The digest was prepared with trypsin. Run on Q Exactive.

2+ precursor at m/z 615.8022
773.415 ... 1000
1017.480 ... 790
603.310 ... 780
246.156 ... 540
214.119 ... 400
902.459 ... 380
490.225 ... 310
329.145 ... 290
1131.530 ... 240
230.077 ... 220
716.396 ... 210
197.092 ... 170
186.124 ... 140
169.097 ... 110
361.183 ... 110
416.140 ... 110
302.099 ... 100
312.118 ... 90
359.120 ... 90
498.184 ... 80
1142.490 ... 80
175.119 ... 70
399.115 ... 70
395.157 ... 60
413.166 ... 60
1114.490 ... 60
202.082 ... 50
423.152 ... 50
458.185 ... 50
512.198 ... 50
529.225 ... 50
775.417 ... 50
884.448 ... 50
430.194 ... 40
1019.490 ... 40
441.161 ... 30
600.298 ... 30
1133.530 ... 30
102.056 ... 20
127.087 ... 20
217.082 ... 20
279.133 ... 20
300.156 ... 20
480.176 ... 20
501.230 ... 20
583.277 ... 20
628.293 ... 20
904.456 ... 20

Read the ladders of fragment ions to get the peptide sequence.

Precursor m/z 615.8022, charge 2+, neutral mass 1229.590 Da.

y-ion ladder, read starting at the C-terminus, from H2O plus a proton (19.018):
y1 175.119: +156.101 = R
y2 246.156: +71.037 = A
y3 361.183: +115.027 = D
y4 490.225: +129.042 = E
y5 603.310: +113.085 = L/I
y6 716.396: +113.086 = L/I
y7 773.415: +57.019 = G
y8 902.459: +129.044 = E
y9 1017.480: +115.021 = tentatively D
y10 1131.530: +114.050 = N
From the last y ion to the whole peptide (MH+): 99.07 = V

The b ions, taken from the N-terminus, build up from a proton (1.007):
b2 214.119: +213.112 = a gap, perhaps G + R, or N + V
b3 329.145: +115.026 = tentatively D
b4 458.185: +129.040 = E
b6 628.293: +170.108 = a gap, perhaps A + V, or G + L/I

Putting the steps together: VN(115.026 Da)EGLLEDAR. This is not a full sequence. L is written for L/I.

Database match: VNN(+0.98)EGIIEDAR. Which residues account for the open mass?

115.026 = N(+0.98) (calculated 115.027)
Peptide mass: 1229.589 Da (calculated).

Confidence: near certain
Annotation: 773.415 is y_7, 1017.480 is y_9, 603.310 is y_5, 246.156 is y_2, 214.119 is b_2, 902.459 is y_8, 490.225 is y_4, 329.145 is b_3, 1131.530 is y_10, 230.077 is int NN(+0.98), 716.396 is y_6, 197.092 is b_2-NH3, 186.124 is a_2, 361.183 is y_3, 416.140 is int NN(+0.98)EG, 302.099 is int N(+0.98)EG, 312.118 is b_3-NH3, 359.120 is int NN(+0.98)E, 498.184 is b_5-NH3, 175.119 is y_1, 202.082 is int NN(+0.98)-CO, 458.185 is b_4, 884.448 is y_8-H2O, 430.194 is a_4, 441.161 is b_4-NH3, 600.298 is a_6, 102.056 is imm. E, 300.156 is int EGI, 628.293 is b_6